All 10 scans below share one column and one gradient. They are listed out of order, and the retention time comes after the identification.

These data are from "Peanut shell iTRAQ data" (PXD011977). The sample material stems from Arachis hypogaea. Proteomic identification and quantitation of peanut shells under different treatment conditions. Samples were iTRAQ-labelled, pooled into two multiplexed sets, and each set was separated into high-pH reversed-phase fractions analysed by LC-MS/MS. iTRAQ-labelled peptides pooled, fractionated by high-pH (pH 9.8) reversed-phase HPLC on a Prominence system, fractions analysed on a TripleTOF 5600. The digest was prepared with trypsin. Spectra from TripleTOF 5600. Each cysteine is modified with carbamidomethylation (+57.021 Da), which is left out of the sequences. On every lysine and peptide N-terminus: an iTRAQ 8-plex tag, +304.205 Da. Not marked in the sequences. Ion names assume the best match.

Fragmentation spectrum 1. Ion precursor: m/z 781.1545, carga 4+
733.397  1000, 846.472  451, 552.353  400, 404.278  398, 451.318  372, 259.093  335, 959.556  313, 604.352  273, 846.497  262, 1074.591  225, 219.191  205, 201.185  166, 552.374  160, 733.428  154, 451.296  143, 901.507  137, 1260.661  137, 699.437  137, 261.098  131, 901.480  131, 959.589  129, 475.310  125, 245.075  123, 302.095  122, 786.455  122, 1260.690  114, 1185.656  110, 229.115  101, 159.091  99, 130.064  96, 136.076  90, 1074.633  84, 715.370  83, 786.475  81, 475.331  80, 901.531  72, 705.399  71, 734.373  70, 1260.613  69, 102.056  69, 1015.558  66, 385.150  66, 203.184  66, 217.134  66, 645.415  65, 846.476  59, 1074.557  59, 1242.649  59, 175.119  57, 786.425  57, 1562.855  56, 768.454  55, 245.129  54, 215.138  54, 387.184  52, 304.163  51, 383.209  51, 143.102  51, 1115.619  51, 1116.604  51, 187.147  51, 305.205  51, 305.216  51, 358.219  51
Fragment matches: 451.318 -> y1 +K, 552.374 -> y2 +T, 699.437 -> y3 +F, 786.475 -> y4 +S, 901.507 -> y5 +D, 1115.619 -> y7 +TL, 404.278 -> b1 +V, 475.310 -> b2 +A, 604.352 -> b3 +E, 733.397 -> b4 +E, 846.497 -> b5 +I, 959.556 -> b6 +L, 1074.591 -> b7 +D, 1260.661 -> b9 +EG, 768.454 -> y4-H2O, 1242.649 -> b9-H2O, 215.138 -> internal LT, 245.075 -> internal DE, 259.093 -> internal EE, 302.095 -> internal DEG, 387.184 -> internal GLTD, 102.056 -> imm E, 159.091 -> imm W
Putative peptide: VAEEILDEGLTDGSSWTLDSFTK (99%)
Recorded at 57.2 min

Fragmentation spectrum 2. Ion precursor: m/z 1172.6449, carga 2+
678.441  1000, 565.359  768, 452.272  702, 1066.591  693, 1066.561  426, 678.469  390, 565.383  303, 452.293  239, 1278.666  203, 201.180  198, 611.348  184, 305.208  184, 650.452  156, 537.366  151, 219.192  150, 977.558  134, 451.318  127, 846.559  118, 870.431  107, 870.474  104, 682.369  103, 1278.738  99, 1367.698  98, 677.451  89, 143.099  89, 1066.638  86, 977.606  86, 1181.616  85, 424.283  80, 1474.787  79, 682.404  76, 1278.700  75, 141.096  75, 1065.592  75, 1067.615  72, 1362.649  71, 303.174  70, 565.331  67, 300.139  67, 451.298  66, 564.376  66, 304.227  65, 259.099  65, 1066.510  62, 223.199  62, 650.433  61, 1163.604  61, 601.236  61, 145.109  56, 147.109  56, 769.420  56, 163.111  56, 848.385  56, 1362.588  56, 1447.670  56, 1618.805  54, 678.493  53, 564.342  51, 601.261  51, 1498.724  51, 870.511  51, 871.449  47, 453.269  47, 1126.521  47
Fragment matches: 451.318 -> y1 +K, 611.348 -> y2 +C, 769.420 -> y4 +SA, 870.474 -> y5 +T, 1066.591 -> y7 +PV, 1181.616 -> y8 +D, 1367.698 -> y9 +W, 1498.724 -> y10 +M, 565.359 -> b2 +FL, 678.441 -> b3 +L, 1278.700 -> b8, 1474.787 -> b10 +PV, 1163.604 -> y8-H2O, 424.283 -> a1, 537.366 -> a2, 650.452 -> a3, 300.139 -> internal PAM
Putative peptide: FLLPAMWDPVTSACK (99%)
Recorded at 53.2 min

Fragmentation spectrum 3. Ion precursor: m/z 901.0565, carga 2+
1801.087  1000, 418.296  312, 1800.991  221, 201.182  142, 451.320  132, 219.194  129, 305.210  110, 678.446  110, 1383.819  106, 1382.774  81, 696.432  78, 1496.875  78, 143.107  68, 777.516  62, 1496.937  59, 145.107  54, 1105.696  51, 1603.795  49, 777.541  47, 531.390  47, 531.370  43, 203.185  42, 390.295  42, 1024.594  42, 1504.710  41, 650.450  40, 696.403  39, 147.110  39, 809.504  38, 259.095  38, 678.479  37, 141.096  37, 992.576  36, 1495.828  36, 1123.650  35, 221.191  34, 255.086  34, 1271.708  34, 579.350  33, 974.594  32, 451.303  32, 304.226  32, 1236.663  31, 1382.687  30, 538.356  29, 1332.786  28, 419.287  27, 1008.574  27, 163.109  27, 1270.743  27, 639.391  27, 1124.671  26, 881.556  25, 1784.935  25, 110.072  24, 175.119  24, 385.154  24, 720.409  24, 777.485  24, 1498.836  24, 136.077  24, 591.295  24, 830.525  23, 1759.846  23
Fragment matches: 451.320 -> y1 +K, 538.356 -> y2 +S, 639.391 -> y3 +T, 696.432 -> y4 +G, 809.504 -> y5 +I, 1024.594 -> y7 +SQ, 1123.650 -> y8 +V, 1270.743 -> y9 +F, 1383.819 -> y10 +L, 418.296 -> b1 +I, 531.390 -> b2 +L, 678.446 -> b3 +F, 777.516 -> b4 +V, 1105.696 -> b7 +SQI, 974.594 -> b6-H2O, 1332.786 -> b10-H2O, 390.295 -> a1, 650.450 -> a3
Putative peptide: ILFVSQIGTSK (99%)
Recorded at 34.6 min

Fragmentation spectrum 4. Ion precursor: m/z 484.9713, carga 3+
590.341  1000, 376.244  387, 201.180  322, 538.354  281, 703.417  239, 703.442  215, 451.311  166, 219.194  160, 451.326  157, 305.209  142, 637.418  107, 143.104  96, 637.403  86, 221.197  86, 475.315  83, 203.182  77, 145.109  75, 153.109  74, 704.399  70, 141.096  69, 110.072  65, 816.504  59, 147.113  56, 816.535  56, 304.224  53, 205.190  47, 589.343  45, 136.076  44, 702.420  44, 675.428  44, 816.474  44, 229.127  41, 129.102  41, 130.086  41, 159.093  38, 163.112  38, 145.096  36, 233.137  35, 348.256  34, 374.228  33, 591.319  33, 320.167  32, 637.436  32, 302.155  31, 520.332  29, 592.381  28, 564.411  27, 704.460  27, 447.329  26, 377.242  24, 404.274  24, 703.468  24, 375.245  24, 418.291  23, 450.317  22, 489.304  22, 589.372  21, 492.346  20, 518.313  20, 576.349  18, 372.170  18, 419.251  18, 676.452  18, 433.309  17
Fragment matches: 451.311 -> y1 +K, 538.354 -> y2 +S, 637.418 -> y3 +V, 376.244 -> b1 +A, 475.315 -> b2 +V, 590.341 -> b3 +D, 703.417 -> b4 +L, 816.504 -> b5 +I, 520.332 -> y2-H2O, 348.256 -> a1, 447.329 -> a2, 675.428 -> a4, 305.209 -> cleaved tag
Putative peptide: AVDLIVSK (99%)
Recorded at 21.4 min

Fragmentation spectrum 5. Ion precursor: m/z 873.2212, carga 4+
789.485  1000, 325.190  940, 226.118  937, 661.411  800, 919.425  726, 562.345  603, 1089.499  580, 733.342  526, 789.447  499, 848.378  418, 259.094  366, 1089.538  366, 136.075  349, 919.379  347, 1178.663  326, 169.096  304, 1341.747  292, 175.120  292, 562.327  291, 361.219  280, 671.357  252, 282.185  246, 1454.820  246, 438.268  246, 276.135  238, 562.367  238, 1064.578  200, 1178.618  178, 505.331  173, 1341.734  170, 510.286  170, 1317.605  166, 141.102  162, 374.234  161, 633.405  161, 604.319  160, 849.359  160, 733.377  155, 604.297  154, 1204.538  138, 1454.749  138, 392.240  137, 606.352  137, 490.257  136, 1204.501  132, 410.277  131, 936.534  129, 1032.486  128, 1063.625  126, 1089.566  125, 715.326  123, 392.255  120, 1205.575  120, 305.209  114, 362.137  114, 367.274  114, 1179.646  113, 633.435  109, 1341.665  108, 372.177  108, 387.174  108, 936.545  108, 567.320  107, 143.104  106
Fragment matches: 175.120 -> y1 +R, 361.219 -> y3 +SV, 490.257 -> y4 +E, 604.297 -> y5 +N, 733.342 -> y6 +E, 848.378 -> y7 +D, 919.425 -> y8 +A, 1032.486 -> y9 +L, 1089.499 -> y10 +G, 1204.538 -> y11 +D, 1317.605 -> y12 +L, 392.240 -> b1 +S, 505.331 -> b2 +L, 562.345 -> b3 +G, 661.411 -> b4 +V, 789.485 -> b5 +Q, 936.545 -> b6 +F, 1178.663 -> b8 +QN, 1341.734 -> b9 +Y, 1454.820 -> b10 +L, 715.326 -> y6-H2O, 141.102 -> internal PA-CO, 169.096 -> internal PA, 226.118 -> internal PQ, 276.135 -> internal QF, 438.268 -> internal LPQV, 136.075 -> imm Y, 305.209 -> cleaved tag
Putative peptide: SLGVQFQNYLPQVLPAILDGLADENESVR (99%)
Recorded at 61.8 min

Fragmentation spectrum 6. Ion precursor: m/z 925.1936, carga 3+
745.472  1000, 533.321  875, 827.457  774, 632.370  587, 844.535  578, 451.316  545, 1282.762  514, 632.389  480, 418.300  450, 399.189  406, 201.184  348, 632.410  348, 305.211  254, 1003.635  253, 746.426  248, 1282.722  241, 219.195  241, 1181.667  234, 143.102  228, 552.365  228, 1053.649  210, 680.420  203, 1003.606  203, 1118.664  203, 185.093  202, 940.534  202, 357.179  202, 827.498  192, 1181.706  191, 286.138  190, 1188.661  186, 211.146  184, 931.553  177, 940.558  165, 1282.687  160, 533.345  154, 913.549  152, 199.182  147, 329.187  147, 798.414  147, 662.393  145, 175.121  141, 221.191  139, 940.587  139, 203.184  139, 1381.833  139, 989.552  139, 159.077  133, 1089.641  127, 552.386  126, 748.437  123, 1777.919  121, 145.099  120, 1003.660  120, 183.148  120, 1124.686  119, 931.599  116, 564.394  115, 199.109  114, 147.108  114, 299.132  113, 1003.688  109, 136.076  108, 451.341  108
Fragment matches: 451.316 -> y1 +K, 552.365 -> y2 +T, 680.420 -> y3 +Q, 1003.635 -> y6 +PIL, 1118.664 -> y7 +D, 533.321 -> b2 +ID, 632.389 -> b3 +V, 745.472 -> b4 +I, 844.535 -> b5 +V, 299.132 -> internal NPS, 399.189 -> internal PSVD, 305.211 -> cleaved tag
Putative peptide: IDVIVSNAAANPSVDPILQTK (99%)
Recorded at 38.9 min

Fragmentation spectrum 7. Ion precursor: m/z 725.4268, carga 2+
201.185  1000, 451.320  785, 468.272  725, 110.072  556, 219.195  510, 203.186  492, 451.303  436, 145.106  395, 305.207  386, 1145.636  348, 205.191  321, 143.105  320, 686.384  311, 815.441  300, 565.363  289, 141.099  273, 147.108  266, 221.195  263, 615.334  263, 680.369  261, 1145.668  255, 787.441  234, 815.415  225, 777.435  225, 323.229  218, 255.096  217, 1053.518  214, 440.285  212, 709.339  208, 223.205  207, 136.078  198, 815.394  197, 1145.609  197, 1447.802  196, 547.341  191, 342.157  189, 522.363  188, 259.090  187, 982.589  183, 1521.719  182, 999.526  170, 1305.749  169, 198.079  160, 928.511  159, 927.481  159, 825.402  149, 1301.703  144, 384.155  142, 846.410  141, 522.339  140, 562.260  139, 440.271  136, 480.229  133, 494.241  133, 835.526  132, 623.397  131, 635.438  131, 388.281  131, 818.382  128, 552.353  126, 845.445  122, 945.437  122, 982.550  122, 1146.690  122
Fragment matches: 451.320 -> y1 +K, 522.363 -> y2 +A, 635.438 -> y3 +I, 835.526 -> y5 +AE, 982.589 -> y6 +F, 468.272 -> b1 +Y, 615.334 -> b2 +F, 686.384 -> b3 +A, 815.415 -> b4 +E, 928.511 -> b5 +I, 999.526 -> b6 +A, 440.285 -> a1, 136.078 -> imm Y
Putative peptide: YFAEIAK (95%)
Recorded at 22.7 min

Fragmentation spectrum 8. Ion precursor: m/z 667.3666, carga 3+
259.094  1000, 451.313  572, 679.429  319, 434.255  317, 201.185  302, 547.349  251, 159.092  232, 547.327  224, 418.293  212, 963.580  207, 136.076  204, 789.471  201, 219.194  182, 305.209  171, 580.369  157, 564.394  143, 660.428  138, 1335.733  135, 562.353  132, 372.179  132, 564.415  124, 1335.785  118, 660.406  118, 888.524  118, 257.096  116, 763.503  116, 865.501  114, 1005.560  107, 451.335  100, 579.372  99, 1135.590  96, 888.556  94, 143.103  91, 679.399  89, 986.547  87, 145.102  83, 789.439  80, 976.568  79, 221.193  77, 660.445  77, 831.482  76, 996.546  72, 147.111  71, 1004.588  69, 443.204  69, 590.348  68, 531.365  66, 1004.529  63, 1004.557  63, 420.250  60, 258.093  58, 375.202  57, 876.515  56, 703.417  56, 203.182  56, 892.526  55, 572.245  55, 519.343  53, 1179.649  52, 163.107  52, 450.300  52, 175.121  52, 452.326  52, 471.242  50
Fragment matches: 451.313 -> y1 +K, 564.394 -> y2 +L, 679.429 -> y3 +D, 865.501 -> y4 +W, 996.546 -> y5 +M, 434.255 -> b1 +E, 547.349 -> b2 +L, 660.428 -> b3 +L, 789.471 -> b4 +E, 876.515 -> b5 +S, 1004.557 -> b6 +Q, 1135.590 -> b7 +M, 986.547 -> b6-H2O, 519.343 -> a2, 159.092 -> imm W
Putative peptide: ELLESQMWDLK (99%)
Recorded at 39.1 min

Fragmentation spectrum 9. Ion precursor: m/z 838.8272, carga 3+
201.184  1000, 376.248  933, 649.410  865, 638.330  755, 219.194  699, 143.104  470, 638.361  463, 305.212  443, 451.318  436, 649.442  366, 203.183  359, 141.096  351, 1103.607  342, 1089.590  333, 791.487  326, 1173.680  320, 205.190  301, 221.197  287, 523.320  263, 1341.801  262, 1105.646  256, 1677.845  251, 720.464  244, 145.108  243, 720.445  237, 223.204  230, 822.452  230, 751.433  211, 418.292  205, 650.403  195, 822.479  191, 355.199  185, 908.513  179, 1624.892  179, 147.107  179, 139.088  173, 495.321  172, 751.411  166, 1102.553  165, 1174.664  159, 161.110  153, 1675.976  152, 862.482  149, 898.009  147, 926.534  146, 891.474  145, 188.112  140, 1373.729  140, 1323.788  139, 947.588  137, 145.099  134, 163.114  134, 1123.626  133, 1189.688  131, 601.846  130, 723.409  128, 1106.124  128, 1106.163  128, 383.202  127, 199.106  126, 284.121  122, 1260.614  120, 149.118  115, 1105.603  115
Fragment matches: 451.318 -> y1 +K, 649.410 -> y3 +PT, 720.464 -> y4 +A, 791.487 -> y5 +A, 947.588 -> y7 +GV, 1173.680 -> y9 +PE, 376.248 -> b1 +A, 523.320 -> b2 +F, 751.433 -> b4 +DL, 822.479 -> b5 +A, 1341.801 -> b7 +SK, 1624.892 -> b10 +PEG, 862.482 -> b11(2+) +V, 898.009 -> b12(2+) +A, 1675.976 -> y11-NH3, 891.474 -> b6-H2O, 1323.788 -> b7-H2O, 495.321 -> a2, 305.212 -> cleaved tag
Putative peptide: AFDLASKPEGVAAPTK (99%)
Recorded at 17.5 min

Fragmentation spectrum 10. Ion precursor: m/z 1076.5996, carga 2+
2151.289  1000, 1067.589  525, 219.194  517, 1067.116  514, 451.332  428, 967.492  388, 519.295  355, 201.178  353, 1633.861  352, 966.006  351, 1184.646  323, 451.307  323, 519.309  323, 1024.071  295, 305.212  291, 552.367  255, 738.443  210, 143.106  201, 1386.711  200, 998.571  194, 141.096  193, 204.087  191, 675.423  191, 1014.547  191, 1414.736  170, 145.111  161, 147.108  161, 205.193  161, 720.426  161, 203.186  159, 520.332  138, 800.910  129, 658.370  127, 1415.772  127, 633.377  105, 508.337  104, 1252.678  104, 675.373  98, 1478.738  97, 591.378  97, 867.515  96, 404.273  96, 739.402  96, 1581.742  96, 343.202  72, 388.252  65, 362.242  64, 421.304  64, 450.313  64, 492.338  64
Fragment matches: 552.367 -> y2 +TK, 738.443 -> y3 +W, 1252.678 -> y7, 739.402 -> y10(2+) +PGA, 1633.861 -> y11 +R, 404.273 -> b1 +V, 519.309 -> b2 +D, 1184.646 -> b8, 1414.736 -> b10 +TE, 800.910 -> b11(2+) +W, 720.426 -> y3-H2O, 658.370 -> b3-NH3, 1067.589 -> precursor-H2O(2+), 305.212 -> cleaved tag
Putative peptide: VDRPGAFHTEWTK (99%)
Recorded at 12.2 min